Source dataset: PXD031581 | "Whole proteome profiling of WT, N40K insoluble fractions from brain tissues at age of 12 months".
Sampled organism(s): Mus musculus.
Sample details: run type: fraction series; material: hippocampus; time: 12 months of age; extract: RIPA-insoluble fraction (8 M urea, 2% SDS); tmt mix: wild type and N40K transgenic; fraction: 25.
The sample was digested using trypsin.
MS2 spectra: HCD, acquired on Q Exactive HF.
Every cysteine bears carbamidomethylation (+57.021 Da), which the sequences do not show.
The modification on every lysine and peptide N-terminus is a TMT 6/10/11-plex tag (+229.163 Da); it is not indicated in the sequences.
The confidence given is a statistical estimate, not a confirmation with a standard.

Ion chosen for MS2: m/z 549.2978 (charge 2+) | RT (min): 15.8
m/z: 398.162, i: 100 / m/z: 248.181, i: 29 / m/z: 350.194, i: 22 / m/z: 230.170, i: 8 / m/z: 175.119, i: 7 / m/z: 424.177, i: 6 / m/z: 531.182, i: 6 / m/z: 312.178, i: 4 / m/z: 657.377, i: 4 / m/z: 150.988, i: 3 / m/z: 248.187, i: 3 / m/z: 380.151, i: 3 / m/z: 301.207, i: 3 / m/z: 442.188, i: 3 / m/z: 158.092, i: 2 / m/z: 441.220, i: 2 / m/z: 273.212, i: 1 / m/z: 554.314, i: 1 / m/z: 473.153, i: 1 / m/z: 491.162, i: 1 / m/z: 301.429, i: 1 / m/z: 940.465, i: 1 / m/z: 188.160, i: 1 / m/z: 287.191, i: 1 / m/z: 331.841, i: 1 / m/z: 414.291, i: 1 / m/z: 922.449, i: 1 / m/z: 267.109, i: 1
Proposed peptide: AIAGDEHR
P(correct): 0.90
Mods: only the fixed ones
Calculated mass: 1096.5828 Da
Matched intensity: 15%
Bond coverage: 5 of 7
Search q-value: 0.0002
Stretches of unproven order: A3-D5
Labelled peaks: 230.170 (whole tag), 175.119 (y1), 312.178 (y2), 657.377 (b5), 301.207 (b1), 158.092 (y1-NH3), 441.220 (y3), 273.212 (a1), 414.291 (b2)